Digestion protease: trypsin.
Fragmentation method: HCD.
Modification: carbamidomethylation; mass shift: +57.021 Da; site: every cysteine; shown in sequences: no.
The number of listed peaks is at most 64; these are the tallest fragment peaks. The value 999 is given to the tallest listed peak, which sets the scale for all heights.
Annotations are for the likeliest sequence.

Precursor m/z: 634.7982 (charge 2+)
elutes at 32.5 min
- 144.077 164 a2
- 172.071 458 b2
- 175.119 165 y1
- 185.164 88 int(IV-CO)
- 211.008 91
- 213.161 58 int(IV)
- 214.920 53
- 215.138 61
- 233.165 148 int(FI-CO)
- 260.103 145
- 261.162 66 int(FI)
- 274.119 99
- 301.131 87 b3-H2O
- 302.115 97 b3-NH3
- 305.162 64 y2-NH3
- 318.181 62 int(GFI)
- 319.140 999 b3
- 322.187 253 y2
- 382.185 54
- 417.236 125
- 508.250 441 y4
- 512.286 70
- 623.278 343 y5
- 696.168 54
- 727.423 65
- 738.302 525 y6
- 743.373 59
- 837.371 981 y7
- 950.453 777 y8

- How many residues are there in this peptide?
  The peptide has 11 residues.

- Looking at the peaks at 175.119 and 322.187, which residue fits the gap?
  That is a gap of 147.068, so it matches phenylalanine (F) (residue mass 147.068).

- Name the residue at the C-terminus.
  R = arginine.

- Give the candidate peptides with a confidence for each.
  NGFIVDDGEFR (high, 99%)

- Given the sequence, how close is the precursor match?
  Theory gives m/z 634.7989; the error is then -1.2 ppm.

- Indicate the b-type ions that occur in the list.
  b2 and b3.